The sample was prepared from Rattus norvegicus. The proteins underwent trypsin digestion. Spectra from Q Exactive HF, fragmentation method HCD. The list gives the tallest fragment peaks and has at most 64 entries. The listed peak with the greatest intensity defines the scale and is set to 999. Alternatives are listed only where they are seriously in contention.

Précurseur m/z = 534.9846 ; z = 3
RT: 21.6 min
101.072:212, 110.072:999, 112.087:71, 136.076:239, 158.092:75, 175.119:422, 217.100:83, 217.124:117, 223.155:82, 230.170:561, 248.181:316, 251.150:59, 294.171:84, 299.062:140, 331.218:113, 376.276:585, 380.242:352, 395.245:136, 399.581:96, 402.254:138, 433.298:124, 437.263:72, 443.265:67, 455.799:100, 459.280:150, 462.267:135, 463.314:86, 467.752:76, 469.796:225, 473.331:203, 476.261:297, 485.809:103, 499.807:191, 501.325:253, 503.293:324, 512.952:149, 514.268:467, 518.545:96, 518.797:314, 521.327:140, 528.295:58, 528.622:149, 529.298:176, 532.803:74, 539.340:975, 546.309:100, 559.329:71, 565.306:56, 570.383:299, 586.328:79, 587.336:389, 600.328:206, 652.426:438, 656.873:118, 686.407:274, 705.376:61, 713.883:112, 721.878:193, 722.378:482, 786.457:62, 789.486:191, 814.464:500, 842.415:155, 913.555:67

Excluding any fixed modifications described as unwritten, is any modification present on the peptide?
Yes, specifically a TMT 6/10/11-plex tag on the N-terminus and a TMT 6/10/11-plex tag on K9.

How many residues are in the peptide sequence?
9 residues long.

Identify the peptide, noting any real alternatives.
(+229.16)-TQQVQHIYK(+229.16) [secure]

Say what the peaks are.
376.28  y1
539.34  y2
652.43  y3
789.49  y4
395.25  y4^2+
331.22  b1
459.28  b2
587.34  b3
686.41  b4
814.46  b5
476.26  b6^2+
532.80  b7^2+
521.33  y2-H2O
467.75  b6-NH3^2+
223.16  int HI-CO
251.15  int HI
101.07  Q immonium
110.07  H immonium
136.08  Y immonium
230.17  whole tag

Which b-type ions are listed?
b1, b2, b3, b4, b5, b6 and b7.

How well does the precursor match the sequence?
That is an error of +1.5 ppm, since the calculated m/z is 534.9838.

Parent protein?
Integrin subunit alpha L (Itgal, F1LP44), residues 941 to 949.